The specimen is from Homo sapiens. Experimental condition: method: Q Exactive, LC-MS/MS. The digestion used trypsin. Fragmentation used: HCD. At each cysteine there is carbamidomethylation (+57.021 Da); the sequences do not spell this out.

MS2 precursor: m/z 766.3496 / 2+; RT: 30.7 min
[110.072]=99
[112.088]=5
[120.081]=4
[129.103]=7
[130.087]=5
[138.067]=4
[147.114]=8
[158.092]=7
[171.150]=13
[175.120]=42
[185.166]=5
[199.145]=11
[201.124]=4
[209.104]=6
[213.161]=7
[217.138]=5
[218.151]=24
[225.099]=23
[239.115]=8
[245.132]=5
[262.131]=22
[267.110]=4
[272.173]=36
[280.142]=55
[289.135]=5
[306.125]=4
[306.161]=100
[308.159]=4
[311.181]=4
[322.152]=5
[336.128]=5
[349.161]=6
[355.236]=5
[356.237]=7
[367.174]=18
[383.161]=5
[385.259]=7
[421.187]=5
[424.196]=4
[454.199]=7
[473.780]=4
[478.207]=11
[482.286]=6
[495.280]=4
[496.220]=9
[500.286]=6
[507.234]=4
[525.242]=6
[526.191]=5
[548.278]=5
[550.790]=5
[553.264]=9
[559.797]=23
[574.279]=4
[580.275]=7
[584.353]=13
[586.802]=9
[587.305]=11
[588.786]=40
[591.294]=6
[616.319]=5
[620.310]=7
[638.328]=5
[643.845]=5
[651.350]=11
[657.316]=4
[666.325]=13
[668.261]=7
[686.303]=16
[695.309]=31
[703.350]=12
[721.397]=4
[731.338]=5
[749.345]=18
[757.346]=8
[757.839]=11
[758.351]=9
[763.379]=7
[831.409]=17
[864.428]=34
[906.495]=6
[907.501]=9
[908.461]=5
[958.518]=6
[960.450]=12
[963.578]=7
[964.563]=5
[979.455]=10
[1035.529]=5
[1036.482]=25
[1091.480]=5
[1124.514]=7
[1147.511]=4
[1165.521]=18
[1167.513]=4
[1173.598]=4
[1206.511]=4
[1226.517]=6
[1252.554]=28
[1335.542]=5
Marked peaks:
- 110.072: imm H
- 112.088: imm R-17
- 158.092: y1-17
- 175.120: y1
- 209.104: int AH
- 225.099: int HS
- 262.131: b3-18
- 280.142: b3
- 289.135: y2-17
- 306.161: y2
- 349.161: b4-18
- 367.174: b4
- 421.187: y3
- 478.207: b5-18
- 496.220: b5
- 591.294: y5
- 668.261: b7
- 686.303: y13-18^2
- 695.309: y13^2
- 757.346: p-18^2
- 757.839: p-17^2
- 763.379: y7
- 864.428: y8
- 979.455: y9
- 1036.482: y10
- 1147.511: y11-18
- 1165.521: y11
- 1252.554: y12
Potential peptides:
* AAHSEGN(+0.98)TTAGLDMR (99%)
Formula: C60H98N20O25S
Error: +7.4 ppm
From protein: T-complex protein 1 subunit beta (CCT2, P78371)
Location: 467-481
Observed mass: 1530.685 Da
Order not shown by the fragments: T9-A10, G11-L12